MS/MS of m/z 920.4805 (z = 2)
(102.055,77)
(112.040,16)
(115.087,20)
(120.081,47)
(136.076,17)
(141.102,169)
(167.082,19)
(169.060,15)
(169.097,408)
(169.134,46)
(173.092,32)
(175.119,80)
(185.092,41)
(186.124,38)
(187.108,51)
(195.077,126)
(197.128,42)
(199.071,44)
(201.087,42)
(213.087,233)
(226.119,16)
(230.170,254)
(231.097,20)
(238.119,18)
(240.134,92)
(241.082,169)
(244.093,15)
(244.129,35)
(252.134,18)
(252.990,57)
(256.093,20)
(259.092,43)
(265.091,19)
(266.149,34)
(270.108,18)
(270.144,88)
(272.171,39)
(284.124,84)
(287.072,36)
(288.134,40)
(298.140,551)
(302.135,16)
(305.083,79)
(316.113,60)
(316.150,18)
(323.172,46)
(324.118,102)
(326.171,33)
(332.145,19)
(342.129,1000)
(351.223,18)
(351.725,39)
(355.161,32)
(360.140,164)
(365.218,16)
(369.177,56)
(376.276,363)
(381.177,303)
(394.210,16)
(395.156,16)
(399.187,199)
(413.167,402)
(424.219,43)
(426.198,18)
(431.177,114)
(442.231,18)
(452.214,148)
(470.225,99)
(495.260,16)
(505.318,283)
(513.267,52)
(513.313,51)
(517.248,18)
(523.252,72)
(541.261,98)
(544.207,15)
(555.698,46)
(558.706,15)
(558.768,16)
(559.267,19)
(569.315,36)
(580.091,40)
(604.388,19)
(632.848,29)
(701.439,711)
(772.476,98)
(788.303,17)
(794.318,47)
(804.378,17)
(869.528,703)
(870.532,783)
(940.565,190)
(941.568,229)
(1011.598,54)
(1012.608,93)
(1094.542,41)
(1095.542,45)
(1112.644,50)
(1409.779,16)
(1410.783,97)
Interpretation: (ac)-SETAPAETAAPAPVEK(tmt) (high)
Formula: C77[13C]4H131N18[15N]O29 | Error: -0.0 ppm | Explained intensity: 72% | Stretches of unproven order: S1-E2, P5-E7
Peaks accounted for: y_1 376.276, y_2 505.318, y_3 604.388, y_4 701.439, y_5 772.476, y_6 869.528, y_7 940.565, y_8 1011.598, y_9 1112.644, y_12 1409.779, b_2 259.092, b_3 360.140, b_4 431.177, b_2-H2O 241.082, b_3-H2O 342.129, b_4-H2O 413.167, a_1 102.055, a_2 231.097, a_3 332.145, int(AP-CO) 141.102, int(AP) 169.097, int(PV-CO) 169.134, int(TA) 173.092, int(PV) 197.128, int(AE) 201.087, int(TAA-H2O) 226.119, int(APA) 240.134, int(TAA) 244.129, int(TAP-H2O) 252.134, int(PAP) 266.149, int(TAP) 270.144, int(ETA-H2O) 284.124, int(PAE) 298.140, int(ETA) 302.135, int(PVE) 326.171, int(PAPV) 365.218, int(APAE) 369.177, int(ETAP) 399.187, int(PAETA) 470.225, int(PAETAA) 541.261, cleaved tag 230.170, y_6 isotope 870.532

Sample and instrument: The sample was prepared from Mus musculus. Recorded for this sample: material: CD4+ T cell blasts; extract: streptavidin affinity purification; mixed: p110δ-AviTag vs control pull-down, unstimulated vs TCR-stimulated. enzyme=trypsin. How were the spectra acquired? On Q Exactive Plus, using HCD.